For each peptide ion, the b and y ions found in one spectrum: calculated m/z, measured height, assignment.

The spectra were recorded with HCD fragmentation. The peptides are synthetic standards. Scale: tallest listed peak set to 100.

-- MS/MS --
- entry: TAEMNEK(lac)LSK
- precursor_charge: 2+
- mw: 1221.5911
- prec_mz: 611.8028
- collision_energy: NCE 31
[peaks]
[147.113, 26.88] = y1
[173.092, 100.00] = b2
[234.145, 30.32] = y2
[302.135, 33.52] = b3
[347.229, 13.48] = y3
[395.719, 1.98] = y6^2+
[433.175, 0.69] = b4
[461.239, 6.95] = y7^2+
[547.218, 0.92] = b5
[547.345, 14.26] = y4
[561.279, 0.40] = y9^2+
[676.261, 0.69] = b6
[676.388, 13.90] = y5
[790.430, 41.09] = y6
[876.377, 0.71] = b7
[921.471, 41.92] = y7
[989.461, 1.60] = b8
[1050.514, 52.00] = y8
[1121.551, 4.68] = y9

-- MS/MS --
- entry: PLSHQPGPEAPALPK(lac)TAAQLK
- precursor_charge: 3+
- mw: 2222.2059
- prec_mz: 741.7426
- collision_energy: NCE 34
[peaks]
[147.113, 7.34] = y1
[211.144, 2.65] = b2
[260.197, 5.00] = y2
[298.176, 14.79] = b3
[359.188, 6.00] = b7^2+
[388.255, 3.99] = y3
[407.714, 1.66] = b8^2+
[435.235, 3.79] = b4
[459.293, 7.57] = y4
[464.777, 41.82] = y8^2+
[472.235, 14.72] = b9^2+
[507.754, 25.81] = b10^2+
[521.319, 6.18] = y9^2+
[530.330, 7.90] = y5
[556.280, 11.79] = b11^2+
[563.294, 30.25] = b5
[591.799, 9.66] = b12^2+
[605.364, 2.42] = y11^2+
[631.377, 16.75] = y6
[660.346, 2.89] = b6
[705.404, 3.39] = y13^2+
[717.368, 9.08] = b7
[782.441, 8.29] = y15^2+
[831.493, 8.32] = y7
[918.486, 3.70] = b18^2+
[928.546, 100.00] = y8
[943.463, 9.72] = b9
[982.515, 2.03] = b19^2+
[1014.500, 33.96] = b10
[1041.630, 10.97] = y9
[1063.584, 1.52] = y20^2+
[1112.667, 5.92] = y10
[1182.590, 13.49] = b12
[1209.720, 14.83] = y11
[1295.674, 10.89] = b13

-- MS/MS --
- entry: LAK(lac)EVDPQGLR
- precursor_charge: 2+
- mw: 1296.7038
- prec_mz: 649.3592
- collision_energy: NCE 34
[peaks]
[175.119, 9.97] = y1
[185.128, 5.49] = b2
[288.203, 0.68] = y2
[345.224, 3.92] = y3
[385.245, 20.34] = b3
[473.283, 1.27] = y4
[514.287, 4.95] = b4
[557.299, 5.30] = y9^2+
[562.303, 1.07] = b10^2+
[570.336, 100.00] = y5
[613.356, 0.85] = b5
[685.363, 17.46] = y6
[728.383, 1.79] = b6
[784.431, 26.17] = y7
[913.474, 41.60] = y8
[1113.590, 12.66] = y9
[1184.627, 4.37] = y10

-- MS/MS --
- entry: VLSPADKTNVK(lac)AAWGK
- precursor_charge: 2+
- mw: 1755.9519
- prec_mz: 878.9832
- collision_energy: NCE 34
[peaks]
[147.113, 21.18] = y1
[204.134, 100.00] = y2
[213.160, 62.40] = b2
[300.192, 36.82] = b3
[390.214, 88.09] = y3
[397.245, 4.15] = b4
[461.251, 64.50] = y4
[532.288, 79.69] = y5
[732.404, 62.94] = y6
[831.472, 20.83] = y7
[945.515, 22.94] = y8

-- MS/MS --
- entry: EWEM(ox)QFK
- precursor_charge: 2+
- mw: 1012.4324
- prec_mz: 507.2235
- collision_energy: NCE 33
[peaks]
[147.113, 86.23] = y1
[294.181, 60.30] = y2
[316.129, 8.04] = b2
[422.240, 27.00] = y3
[442.702, 5.02] = y6^2+
[569.275, 65.97] = y4
[698.318, 100.00] = y5
[884.397, 6.47] = y6

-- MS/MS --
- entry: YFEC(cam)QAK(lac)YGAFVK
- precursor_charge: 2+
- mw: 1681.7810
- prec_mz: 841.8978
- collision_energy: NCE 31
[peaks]
[147.113, 58.54] = y1
[246.181, 24.99] = y2
[311.139, 100.00] = b2
[342.689, 4.47] = y6^2+
[393.250, 35.33] = y3
[440.182, 28.59] = b3
[442.747, 1.40] = y7^2+
[464.287, 24.71] = y4
[521.308, 60.11] = y5
[542.295, 7.60] = y9^2+
[581.747, 4.11] = b8^2+
[610.258, 1.75] = b9^2+
[645.777, 0.97] = b10^2+
[684.372, 66.89] = y6
[686.832, 1.15] = y11^2+
[768.845, 4.17] = b12^2+
[884.488, 45.07] = y7
[955.525, 54.15] = y8
[999.424, 2.30] = b7
[1083.583, 18.44] = y9
[1219.509, 2.78] = b9

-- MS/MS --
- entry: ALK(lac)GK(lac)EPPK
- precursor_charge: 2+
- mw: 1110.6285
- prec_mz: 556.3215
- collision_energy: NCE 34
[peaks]
[147.113, 7.56] = y1
[185.128, 13.45] = b2
[244.166, 17.15] = y2
[341.218, 100.00] = y3
[385.245, 19.62] = b3
[442.266, 1.81] = b4
[464.261, 30.91] = y7^2+
[470.261, 6.43] = y4
[520.803, 8.94] = y8^2+
[642.382, 1.71] = b5
[670.377, 5.15] = y5
[727.398, 79.88] = y6
[771.425, 3.31] = b6
[927.515, 53.81] = y7
[1040.599, 1.07] = y8

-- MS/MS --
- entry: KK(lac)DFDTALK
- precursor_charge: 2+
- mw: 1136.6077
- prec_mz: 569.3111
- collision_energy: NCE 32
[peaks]
[147.113, 100.00] = y1
[260.197, 47.98] = y2
[329.218, 19.33] = b2
[331.234, 11.72] = y3
[347.692, 0.47] = y6^2+
[353.674, 1.08] = b5^2+
[404.198, 8.83] = b6^2+
[432.282, 45.65] = y4
[439.716, 2.14] = b7^2+
[444.245, 9.56] = b3
[496.258, 1.89] = b8^2+
[505.264, 6.88] = y8^2+
[547.309, 11.12] = y5
[591.314, 6.43] = b4
[694.377, 14.30] = y6
[706.341, 28.46] = b5
[807.388, 13.88] = b6
[809.404, 43.12] = y7
[878.425, 46.75] = b7
[991.509, 24.64] = b8
[1009.520, 45.82] = y8

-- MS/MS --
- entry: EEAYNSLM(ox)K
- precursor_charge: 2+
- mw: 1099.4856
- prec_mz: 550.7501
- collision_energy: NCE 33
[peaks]
[147.113, 36.04] = y1
[259.092, 40.60] = b2
[294.148, 58.06] = y2
[330.130, 8.53] = b3
[386.189, 5.85] = y6^2+
[407.232, 21.33] = y3
[494.264, 52.34] = y4
[608.307, 100.00] = y5
[771.371, 46.97] = y6
[842.408, 60.55] = y7
[971.450, 3.68] = y8